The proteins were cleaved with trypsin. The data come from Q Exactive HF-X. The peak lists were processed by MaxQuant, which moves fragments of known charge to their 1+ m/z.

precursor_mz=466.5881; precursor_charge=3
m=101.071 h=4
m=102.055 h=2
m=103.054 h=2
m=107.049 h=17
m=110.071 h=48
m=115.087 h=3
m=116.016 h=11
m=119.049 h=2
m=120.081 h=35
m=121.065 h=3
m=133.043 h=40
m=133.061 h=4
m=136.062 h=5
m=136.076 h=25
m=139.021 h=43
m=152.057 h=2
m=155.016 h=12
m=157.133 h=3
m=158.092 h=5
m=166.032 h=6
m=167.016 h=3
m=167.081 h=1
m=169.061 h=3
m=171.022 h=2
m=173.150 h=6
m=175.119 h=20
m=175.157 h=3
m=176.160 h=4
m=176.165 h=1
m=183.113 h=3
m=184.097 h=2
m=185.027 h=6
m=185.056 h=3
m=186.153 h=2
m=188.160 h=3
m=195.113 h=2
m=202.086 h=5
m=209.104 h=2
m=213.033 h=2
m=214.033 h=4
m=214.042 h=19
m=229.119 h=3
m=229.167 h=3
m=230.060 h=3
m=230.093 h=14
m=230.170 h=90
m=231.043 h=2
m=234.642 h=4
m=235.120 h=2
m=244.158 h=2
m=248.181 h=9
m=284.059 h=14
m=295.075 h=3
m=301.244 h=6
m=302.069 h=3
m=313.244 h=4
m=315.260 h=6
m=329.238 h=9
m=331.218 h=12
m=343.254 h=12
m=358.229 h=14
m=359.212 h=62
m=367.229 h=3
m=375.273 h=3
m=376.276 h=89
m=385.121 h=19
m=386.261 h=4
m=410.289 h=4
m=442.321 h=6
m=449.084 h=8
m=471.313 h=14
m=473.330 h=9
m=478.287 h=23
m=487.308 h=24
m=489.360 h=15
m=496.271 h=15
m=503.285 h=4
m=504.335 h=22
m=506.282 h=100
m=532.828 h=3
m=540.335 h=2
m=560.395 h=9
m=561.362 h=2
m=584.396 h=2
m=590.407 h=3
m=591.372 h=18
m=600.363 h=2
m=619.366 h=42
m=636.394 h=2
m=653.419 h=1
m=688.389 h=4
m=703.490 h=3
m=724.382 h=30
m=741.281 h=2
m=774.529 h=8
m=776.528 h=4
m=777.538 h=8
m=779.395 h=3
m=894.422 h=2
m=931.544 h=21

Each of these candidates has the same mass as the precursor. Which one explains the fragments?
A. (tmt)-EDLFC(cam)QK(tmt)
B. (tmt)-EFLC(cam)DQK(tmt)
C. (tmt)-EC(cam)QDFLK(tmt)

(tmt)-EFLC(cam)DQK(tmt), option B.

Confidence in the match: confident
Assigned peaks: 101.071 is imm. Q | 102.055 is imm. E | 120.081 is imm. F | 133.043 is imm. C(cam) | 230.170 is cleaved tag | 244.158 is y2-NH3++ | 331.218 is a1 | 359.212 is b1 | 376.276 is y1 | 478.287 is a2 | 487.308 is y2-NH3 | 504.335 is y2 | 506.282 is b2 | 591.372 is a3 | 619.366 is b3 | 779.395 is b4 | 894.422 is b5